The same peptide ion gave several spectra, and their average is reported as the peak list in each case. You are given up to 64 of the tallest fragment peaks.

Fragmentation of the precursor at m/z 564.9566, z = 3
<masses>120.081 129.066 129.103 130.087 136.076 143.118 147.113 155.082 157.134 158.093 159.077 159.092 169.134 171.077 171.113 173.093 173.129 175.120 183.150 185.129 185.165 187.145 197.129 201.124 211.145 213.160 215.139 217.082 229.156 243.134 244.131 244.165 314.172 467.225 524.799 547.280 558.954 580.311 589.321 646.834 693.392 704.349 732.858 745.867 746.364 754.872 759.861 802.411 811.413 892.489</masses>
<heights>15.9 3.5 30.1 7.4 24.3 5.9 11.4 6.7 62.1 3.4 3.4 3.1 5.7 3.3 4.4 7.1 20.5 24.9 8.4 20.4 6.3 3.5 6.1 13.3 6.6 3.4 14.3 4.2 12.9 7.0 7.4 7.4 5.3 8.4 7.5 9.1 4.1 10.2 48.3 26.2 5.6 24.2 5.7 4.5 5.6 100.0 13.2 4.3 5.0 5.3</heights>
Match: ALTDDERAQLLYER
Confidence in the match: firm, 99%
Explained intensity: 64% | Bond coverage: 11 of 13
Fragment assignments:
mz,ion
136.076,imm Y
157.134,a2
158.093,y1-NH3
175.120,y1
185.129,b2
187.145,internal LT-CO
197.129,internal LT-H2O
215.139,internal LT
217.082,internal TD
467.225,y3
524.799,y8++
558.954,precursor-H2O+++
580.311,y4
589.321,y9++
646.834,y10++
693.392,y5
704.349,y11++
745.867,y12-H2O++
746.364,y12-NH3++
754.872,y12++
802.411,y13-H2O++
811.413,y13++
892.489,y7

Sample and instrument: Sample: Escherichia coli. MS2 fragmentation method: HCD.